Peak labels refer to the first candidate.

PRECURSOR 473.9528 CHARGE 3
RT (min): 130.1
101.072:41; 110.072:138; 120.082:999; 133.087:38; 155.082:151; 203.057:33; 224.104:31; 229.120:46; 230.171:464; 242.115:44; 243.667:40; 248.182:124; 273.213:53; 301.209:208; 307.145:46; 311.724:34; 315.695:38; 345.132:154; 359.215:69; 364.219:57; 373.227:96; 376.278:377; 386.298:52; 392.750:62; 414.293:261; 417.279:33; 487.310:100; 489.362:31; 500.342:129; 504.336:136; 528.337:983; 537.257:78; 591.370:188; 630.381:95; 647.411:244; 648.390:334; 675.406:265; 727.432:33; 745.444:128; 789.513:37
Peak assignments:
- 101.072: imm Q
- 120.082: imm F
- 155.082: int. PG
- 224.104: int. PGS-H2O
- 230.171: intact tag
- 242.115: int. PGS
- 273.213: a1+
- 301.209: b1+
- 315.695: y4-H2O++
- 364.219: y5-H2O++
- 373.227: y5++
- 376.278: y1+
- 386.298: a2+
- 414.293: b2+
- 487.310: y2-NH3+
- 500.342: a3+
- 504.336: y2+
- 528.337: b3+
- 591.370: y3+
- 630.381: y4-H2O+
- 647.411: a4+
- 648.390: y4+
- 675.406: b4+
- 727.432: y5-H2O+
- 745.444: y5+
Candidates:
#1 (+229.16)-ALNFPGSQK(+229.16) (99%)
Mods: a TMT 6/10/11-plex tag on the N-terminus and a TMT 6/10/11-plex tag on K9
Mass error: +5.5 ppm
Bond coverage: 8 of 8
From protein: Melanocyte protein PMEL (PMEL, P40967)
Location: 87-95
Termini: one end was not made by the enzyme
Stretches of unproven order: none

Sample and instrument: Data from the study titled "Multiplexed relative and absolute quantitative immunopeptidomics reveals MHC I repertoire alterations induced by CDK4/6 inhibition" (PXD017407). Source species: Homo sapiens. Sample details: strain: SK-MEL-28; material: cultured cells; extract: MHC class I immunoprecipitated peptides. Digest: trypsin. The peptide ions were fragmented by HCD; the mass spectrometer was Q Exactive HF.